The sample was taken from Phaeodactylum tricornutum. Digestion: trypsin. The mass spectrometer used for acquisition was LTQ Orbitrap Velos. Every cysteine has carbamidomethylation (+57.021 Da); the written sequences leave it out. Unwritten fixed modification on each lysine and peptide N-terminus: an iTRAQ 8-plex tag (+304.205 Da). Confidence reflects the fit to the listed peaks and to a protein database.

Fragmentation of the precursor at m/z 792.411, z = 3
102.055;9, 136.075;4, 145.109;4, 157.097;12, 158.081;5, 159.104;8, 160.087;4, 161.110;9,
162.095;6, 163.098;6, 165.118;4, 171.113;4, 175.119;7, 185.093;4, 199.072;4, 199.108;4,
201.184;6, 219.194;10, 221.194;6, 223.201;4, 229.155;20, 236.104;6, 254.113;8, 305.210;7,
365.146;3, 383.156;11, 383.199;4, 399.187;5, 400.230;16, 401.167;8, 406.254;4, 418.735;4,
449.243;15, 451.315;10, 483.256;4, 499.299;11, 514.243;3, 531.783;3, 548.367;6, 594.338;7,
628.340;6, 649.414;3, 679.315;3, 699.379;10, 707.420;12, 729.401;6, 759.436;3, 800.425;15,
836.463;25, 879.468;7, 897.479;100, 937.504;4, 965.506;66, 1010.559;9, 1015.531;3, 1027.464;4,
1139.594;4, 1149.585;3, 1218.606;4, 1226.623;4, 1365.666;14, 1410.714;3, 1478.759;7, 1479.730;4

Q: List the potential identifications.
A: TSTLEEPSSELPTAEVPQR (0.99)

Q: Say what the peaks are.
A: 175.119 is y1 | 400.230 is y3 | 499.299 is y4 | 628.340 is y5 | 699.379 is y6 | 800.425 is y7 | 897.479 is y8 | 449.243 is y8++ | 1010.559 is y9 | 1139.594 is y10 | 1226.623 is y11 | 1410.714 is y13 | 406.254 is b1 | 594.338 is b3 | 707.420 is b4 | 836.463 is b5 | 965.506 is b6 | 1149.585 is b8 | 1365.666 is b10 | 1478.759 is b11 | 383.199 is y3-NH3 | 879.468 is y8-H2O | 1218.606 is b9-H2O | 157.097 is int(PS-CO) | 171.113 is int(PT-CO) | 185.093 is int(PS) | 199.108 is int(PT) | 399.187 is int(PTAE) | 401.167 is int(EPSS) | 102.055 is imm. E | 305.210 is cleaved tag

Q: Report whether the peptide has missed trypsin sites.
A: There are none.

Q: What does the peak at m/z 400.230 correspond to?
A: What appears at m/z 400.230 is y3, namely the last 3 residues (PQR), charge 1+.

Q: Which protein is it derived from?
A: Uncharacterized protein (PTTT1_LOCUS14863, A0A8J9X232), residues 2 to 20.

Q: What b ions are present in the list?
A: b1, b3, b4, b5, b6, b8, b10 and b11.